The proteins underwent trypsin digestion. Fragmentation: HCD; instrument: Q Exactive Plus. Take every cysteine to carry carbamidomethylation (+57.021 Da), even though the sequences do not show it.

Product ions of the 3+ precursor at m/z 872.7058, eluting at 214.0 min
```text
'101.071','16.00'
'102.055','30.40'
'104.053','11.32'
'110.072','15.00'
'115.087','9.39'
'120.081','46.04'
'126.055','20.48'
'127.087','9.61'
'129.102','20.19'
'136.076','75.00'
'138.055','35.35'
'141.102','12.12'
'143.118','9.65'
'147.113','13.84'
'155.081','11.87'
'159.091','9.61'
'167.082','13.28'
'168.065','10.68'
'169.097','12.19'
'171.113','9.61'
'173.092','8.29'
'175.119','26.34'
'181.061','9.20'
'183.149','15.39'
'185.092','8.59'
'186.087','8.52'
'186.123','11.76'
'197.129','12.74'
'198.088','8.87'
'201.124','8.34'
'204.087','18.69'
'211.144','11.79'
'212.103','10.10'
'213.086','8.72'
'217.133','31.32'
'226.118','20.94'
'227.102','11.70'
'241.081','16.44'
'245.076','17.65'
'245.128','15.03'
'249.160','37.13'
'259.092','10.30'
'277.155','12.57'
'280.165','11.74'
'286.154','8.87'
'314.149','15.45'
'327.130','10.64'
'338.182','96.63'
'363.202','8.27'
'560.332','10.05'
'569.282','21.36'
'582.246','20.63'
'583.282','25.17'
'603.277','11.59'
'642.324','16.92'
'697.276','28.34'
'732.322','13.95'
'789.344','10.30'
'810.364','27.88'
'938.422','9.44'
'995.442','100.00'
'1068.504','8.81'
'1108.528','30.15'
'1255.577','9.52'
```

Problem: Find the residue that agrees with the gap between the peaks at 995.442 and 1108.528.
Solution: The spacing comes out at 113.086. That corresponds to leucine or isoleucine (L/I), residue mass 113.084.

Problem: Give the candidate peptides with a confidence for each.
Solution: YIS(ph)QEEGPLS(ph)PFLGQLDEDYR
Probability correct: 0.99
Alternatives: none found

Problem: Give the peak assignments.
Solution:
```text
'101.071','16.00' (imm Q)
'102.055','30.40' (imm E)
'104.053','11.32' (?)
'110.072','15.00' (?)
'115.087','9.39' (?)
'120.081','46.04' (imm F)
'126.055','20.48' (?)
'127.087','9.61' (int GP-28)
'129.102','20.19' (?)
'136.076','75.00' (imm Y)
'138.055','35.35' (?)
'141.102','12.12' (?)
'143.118','9.65' (int LG-28)
'147.113','13.84' (?)
'155.081','11.87' (int GP)
'159.091','9.61' (?)
'167.082','13.28' (?)
'168.065','10.68' (?)
'169.097','12.19' (?)
'171.113','9.61' (int LG)
'173.092','8.29' (?)
'175.119','26.34' (y1)
'181.061','9.20' (?)
'183.149','15.39' (int PL-28)
'185.092','8.59' (?)
'186.087','8.52' (int GQ)
'186.123','11.76' (?)
'197.129','12.74' (?)
'198.088','8.87' (?)
'201.124','8.34' (?)
'204.087','18.69' (?)
'211.144','11.79' (int PL)
'212.103','10.10' (?)
'213.086','8.72' (?)
'217.133','31.32' (int PF-28)
'226.118','20.94' (?)
'227.102','11.70' (?)
'241.081','16.44' (int EE-18)
'245.076','17.65' (int DE)
'245.128','15.03' (int PF)
'249.160','37.13' (a2)
'259.092','10.30' (int EE)
'277.155','12.57' (b2)
'280.165','11.74' (?)
'286.154','8.87' (?)
'314.149','15.45' (?)
'327.130','10.64' (?)
'338.182','96.63' (y2)
'363.202','8.27' (?)
'560.332','10.05' (?)
'569.282','21.36' (?)
'582.246','20.63' (y4)
'583.282','25.17' (?)
'603.277','11.59' (b5-98)
'642.324','16.92' (?)
'697.276','28.34' (y5)
'732.322','13.95' (b6-98)
'789.344','10.30' (b7-98)
'810.364','27.88' (y6)
'938.422','9.44' (y7)
'995.442','100.00' (y8)
'1068.504','8.81' (?)
'1108.528','30.15' (y9)
'1255.577','9.52' (?)
```

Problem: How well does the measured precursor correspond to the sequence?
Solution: The calculated value is m/z 872.7029, and the resulting error is +3.3 ppm.